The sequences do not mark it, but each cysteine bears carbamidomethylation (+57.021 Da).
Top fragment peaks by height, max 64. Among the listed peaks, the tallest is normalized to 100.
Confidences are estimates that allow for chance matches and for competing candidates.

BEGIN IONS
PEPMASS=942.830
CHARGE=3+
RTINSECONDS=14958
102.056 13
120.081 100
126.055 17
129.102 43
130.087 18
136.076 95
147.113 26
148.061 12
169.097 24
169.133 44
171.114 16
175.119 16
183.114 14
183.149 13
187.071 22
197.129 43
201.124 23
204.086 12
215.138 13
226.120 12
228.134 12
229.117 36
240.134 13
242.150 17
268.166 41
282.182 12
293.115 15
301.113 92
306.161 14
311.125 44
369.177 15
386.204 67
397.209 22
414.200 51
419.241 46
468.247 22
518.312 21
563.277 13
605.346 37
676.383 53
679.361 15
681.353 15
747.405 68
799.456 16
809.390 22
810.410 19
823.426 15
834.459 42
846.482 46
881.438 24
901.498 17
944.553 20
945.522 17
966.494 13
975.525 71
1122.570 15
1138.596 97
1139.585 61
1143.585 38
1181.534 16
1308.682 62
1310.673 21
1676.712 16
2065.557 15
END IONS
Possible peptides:
- GENIPAVEAPVVADGVGLYEVAASVIMR (0.99)
PTMs: none
Formula: C125H204N32O40S
Monoisotopic mass: 2825.4633 Da
Intensity explained: 63%
Cleavages seen: 17 of 27
Source protein: Butyrophilin subfamily 3 member A2 (BTN3A2, P78410)
Neutral mass: 2825.468 Da
Assignments:
1138.596: y10
136.076: imm. Y
301.113: b3
975.525: y9
747.405: y7
386.204: a4
1308.682: y12
676.383: y6
414.200: b4
419.241: y3
846.482: y8
169.133: int PV-CO
197.129: int PV
268.166: int PAV
605.346: y5
229.117: int VE
169.097: int PA
881.438: b9
201.124: int VE-CO
397.209: int PAVE
468.247: int PAVEA
187.071: b2
518.312: y4
810.410: b8
242.150: int VAA
171.114: int AV
175.119: y1
293.115: int YE
681.353: b7
306.161: y2
102.056: imm. E
282.182: int IPA
228.134: int NI

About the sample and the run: Taxonomy: Homo sapiens. Conditions of this sample: material: cell line; strain: SKOV3IP1. The enzyme used for digestion was trypsin. Frag. method: HCD.